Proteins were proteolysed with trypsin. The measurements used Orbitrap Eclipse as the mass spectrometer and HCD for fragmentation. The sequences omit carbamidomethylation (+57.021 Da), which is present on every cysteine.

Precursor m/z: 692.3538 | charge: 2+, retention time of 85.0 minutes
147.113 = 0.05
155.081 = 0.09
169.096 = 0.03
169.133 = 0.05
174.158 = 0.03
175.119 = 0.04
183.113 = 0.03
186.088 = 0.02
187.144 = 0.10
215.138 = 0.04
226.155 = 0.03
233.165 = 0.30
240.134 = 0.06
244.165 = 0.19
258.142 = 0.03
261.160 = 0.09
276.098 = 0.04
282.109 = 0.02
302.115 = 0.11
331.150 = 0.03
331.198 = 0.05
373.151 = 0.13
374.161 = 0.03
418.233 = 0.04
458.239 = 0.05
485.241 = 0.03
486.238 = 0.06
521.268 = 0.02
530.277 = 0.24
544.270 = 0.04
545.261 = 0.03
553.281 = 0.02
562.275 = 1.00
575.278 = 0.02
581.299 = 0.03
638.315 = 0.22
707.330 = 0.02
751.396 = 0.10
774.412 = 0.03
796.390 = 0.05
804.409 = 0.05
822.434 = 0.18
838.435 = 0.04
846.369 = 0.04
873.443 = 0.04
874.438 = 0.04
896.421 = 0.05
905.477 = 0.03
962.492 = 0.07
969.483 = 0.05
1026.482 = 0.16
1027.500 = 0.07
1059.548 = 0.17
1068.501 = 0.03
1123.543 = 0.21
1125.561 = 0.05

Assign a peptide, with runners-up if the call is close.
FLPGM(ox)AIGYSSPK (prob. 0.99)

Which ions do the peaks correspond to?
147.113 is y1 | 155.081 is int(PG) | 226.155 is y2-H2O | 233.165 is a2 | 244.165 is y2 | 261.160 is b2 | 302.115 is int(PGM(ox)) | 331.198 is y3 | 418.233 is y4 | 485.241 is y9(2+) | 486.238 is int(PGM(ox)AI) | 553.281 is y11-H2O(2+) | 562.275 is b5 | 581.299 is y5 | 638.315 is y6 | 751.396 is y7 | 822.434 is y8 | 905.477 is y9-CH4SO | 962.492 is y10-CH4SO | 969.483 is y9 | 1026.482 is y10 | 1059.548 is y11-CH4SO | 1123.543 is y11

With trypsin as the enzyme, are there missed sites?
Zero missed sites.

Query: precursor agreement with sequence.
With a calculated m/z of 692.3525, the error comes to +1.9 ppm.